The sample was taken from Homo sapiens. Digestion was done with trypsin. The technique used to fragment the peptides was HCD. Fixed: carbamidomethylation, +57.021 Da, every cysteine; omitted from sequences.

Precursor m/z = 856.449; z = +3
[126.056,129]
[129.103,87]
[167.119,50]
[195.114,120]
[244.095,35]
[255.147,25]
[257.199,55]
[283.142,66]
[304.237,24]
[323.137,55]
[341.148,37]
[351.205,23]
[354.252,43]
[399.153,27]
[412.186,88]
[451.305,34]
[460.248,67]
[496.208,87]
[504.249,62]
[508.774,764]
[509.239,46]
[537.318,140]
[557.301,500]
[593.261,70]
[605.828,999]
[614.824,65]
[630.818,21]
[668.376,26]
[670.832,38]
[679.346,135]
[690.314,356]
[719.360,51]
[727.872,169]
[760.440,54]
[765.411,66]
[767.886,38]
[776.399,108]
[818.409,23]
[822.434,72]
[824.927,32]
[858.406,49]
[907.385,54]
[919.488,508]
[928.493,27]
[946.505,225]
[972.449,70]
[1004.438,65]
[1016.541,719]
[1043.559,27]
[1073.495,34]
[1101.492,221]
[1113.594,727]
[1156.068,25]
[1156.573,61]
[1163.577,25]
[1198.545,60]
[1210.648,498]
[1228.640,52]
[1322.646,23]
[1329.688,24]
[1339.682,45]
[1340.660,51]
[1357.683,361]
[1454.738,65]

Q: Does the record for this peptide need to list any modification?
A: The answer is no.

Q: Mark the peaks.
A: 537.318 y5, 765.411 y7 +PM, 822.434 y8 +G, 919.488 y9 +P, 460.248 y9^2+, 1016.541 y10 +P, 508.774 y10^2+, 1113.594 y11 +P, 557.301 y11^2+, 1210.648 y12 +P, 605.828 y12^2+, 1339.682 y13 +E, 1156.068 y23^2+, 257.199 b2 +KK, 129.103 b2^2+, 354.252 b3 +P, 451.305 b4 +P, 760.440 b7 +PPD, 946.505 b9 +AD, 1043.559 b10 +P, 1228.640 b12 +AN, 614.824 b12^2+, 1357.683 b13 +E, 679.346 b13^2+, 1454.738 b14 +P, 727.872 b14^2+, 776.399 b15^2+ +P, 824.927 b16^2+ +P, 255.147 y2-NH3, 928.493 b9-H2O, 1340.660 b13-NH3, 670.832 b13-NH3^2+, 719.360 b14-NH3^2+, 767.886 b15-NH3^2+, 1329.688 a13, 167.119 internal PP-CO, 195.114 internal PP, 244.095 internal NE, 283.142 internal PAN, 323.137 internal NEP-H2O, 341.148 internal NEP, 399.153 internal PDAD, 412.186 internal PANE, 496.208 internal PPDAD, 504.249 internal PPPPD, 509.239 internal PANEP, 593.261 internal PPPDAD, 1156.573 y23^2+ iso1

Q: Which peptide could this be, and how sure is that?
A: KKPPPPDADPANEPPPPGPMPPAPR (99%)